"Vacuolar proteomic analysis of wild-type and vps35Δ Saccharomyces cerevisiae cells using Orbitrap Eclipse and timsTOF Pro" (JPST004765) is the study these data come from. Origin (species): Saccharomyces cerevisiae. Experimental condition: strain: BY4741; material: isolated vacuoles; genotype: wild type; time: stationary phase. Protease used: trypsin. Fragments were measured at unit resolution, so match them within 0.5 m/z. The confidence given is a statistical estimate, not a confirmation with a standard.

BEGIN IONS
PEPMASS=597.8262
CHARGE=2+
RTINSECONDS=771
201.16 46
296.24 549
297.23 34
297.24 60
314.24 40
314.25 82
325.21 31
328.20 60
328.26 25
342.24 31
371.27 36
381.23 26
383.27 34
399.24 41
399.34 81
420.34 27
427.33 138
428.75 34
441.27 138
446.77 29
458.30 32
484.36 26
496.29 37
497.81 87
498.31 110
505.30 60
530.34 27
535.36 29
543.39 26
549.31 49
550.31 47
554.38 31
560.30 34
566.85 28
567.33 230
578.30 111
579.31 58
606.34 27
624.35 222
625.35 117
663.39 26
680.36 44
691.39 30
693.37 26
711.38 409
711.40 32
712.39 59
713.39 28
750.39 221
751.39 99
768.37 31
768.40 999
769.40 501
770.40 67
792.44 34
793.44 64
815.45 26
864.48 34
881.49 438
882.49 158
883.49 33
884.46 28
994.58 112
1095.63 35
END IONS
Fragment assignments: 201.16: b2+, 296.24: b3-H2O+, 314.25: b3+, 328.20: y3+, 381.23: y4-H2O+, 399.24: y4+, 427.33: b4+, 441.27: y10++, 484.36: b5+, 497.81: y11++, 543.39: a6+, 549.31: y6-H2O+, 567.33: y6+, 606.34: y7-H2O+, 624.35: y7+, 625.35: y7+ 13C, 693.37: y8-H2O+, 711.38: y8+, 750.39: y9-H2O+, 751.39: y9-H2O+ 13C, 768.40: y9+, 769.40: y9+ 13C, 881.49: y10+, 882.49: y10+ 13C, 994.58: y11+, 1095.63: y12+
First choice: VTIIGSGPAAHTA (firm)
Chemical formula: C52H87N15O17; Calculated monoisotopic mass: 1193.6404 Da; Mass error: -2.2 ppm; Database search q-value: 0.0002; Residues the ladder does not order: P8-A9, H11-A13